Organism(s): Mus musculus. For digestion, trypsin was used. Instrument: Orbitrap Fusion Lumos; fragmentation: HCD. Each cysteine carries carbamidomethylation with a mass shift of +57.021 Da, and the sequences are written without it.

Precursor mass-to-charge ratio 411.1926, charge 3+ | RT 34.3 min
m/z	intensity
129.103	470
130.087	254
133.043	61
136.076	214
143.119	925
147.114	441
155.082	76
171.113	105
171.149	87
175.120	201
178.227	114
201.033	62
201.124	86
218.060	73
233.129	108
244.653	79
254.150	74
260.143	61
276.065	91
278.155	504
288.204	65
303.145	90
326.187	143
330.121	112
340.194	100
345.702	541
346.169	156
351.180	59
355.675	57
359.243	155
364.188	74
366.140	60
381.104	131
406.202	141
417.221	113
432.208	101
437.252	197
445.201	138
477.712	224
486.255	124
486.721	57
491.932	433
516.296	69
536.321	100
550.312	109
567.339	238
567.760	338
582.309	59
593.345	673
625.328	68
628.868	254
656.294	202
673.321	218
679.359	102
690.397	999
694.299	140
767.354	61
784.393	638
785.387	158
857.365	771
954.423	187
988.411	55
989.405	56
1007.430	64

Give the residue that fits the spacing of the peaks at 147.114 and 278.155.
The match is methionine (M): gap 131.041, residue mass 131.040.

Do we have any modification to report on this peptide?
No, nothing to report.

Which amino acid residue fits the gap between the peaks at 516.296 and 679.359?
Taking the difference yields 163.063, in agreement with tyrosine (Y), residue mass 163.063.

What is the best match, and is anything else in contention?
{"PYRVYCDMK": "99%"}

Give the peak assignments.
129.103 = y1-H2O | 130.087 = y1-NH3 | 133.043 = imm C(cam) | 136.076 = imm Y | 147.114 = y1 | 233.129 = a2 | 260.143 = y2-H2O | 278.155 = y2 | 477.712 = b7 2+ | 516.296 = b4 | 567.760 = y8 2+ | 679.359 = b5 | 954.423 = b7

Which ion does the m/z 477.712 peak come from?
What appears at m/z 477.712 is b7 2+, namely the first 7 residues (PYRVYCD), charge 2+.

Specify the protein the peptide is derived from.
Fibrinogen beta chain (Fgb, Q8K0E8), residues 255 to 263.

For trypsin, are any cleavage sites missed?
Missed cleavage count: 1; located after R3.